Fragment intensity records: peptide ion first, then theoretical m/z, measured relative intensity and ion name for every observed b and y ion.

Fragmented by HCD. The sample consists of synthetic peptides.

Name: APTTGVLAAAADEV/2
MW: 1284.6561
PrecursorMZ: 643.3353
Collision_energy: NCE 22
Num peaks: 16
118.086 35 y1
247.129 27 y2
362.156 30 y3
433.193 25 y4
504.230 29 y5
527.282 66 b6
575.267 24 y6
640.366 51 b7
646.304 16 y7
711.404 60 b8
759.388 27 y8
782.441 98 b9
853.478 88 b10
924.515 65 b11
1039.542 100 b12
1168.584 54 b13

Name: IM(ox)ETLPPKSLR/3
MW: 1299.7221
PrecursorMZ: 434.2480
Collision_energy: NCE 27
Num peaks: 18
175.119 8 y1
261.127 13 b2
288.203 3 y2
300.695 8 y5^2
349.221 100 y6^2
375.235 24 y3
390.169 3 b3
405.763 8 y7^2
456.287 9 y8^2
491.217 16 b4
503.330 13 y4
520.809 68 y9^2
594.326 88 y10^2
600.383 58 y5
604.301 11 b5
697.436 98 y6
810.520 8 y7
911.567 9 y8

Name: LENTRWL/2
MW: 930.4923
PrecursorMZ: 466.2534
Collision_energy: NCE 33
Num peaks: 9
132.102 2 y1
243.134 17 b2
318.181 3 y2
474.282 6 y3
575.330 16 y4
614.326 6 b5
689.373 100 y5
800.405 14 b6
818.416 84 y6

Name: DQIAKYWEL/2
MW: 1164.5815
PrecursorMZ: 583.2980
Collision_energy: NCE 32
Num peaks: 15
132.102 32 y1
244.093 100 b2
261.145 3 y2
357.177 16 b3
428.214 10 b4
447.224 4 y3
517.751 2 b8^2
556.309 3 b5
610.287 4 y4
719.372 12 b6
738.382 14 y5
809.419 35 y6
905.452 12 b7
922.503 23 y7
1034.494 9 b8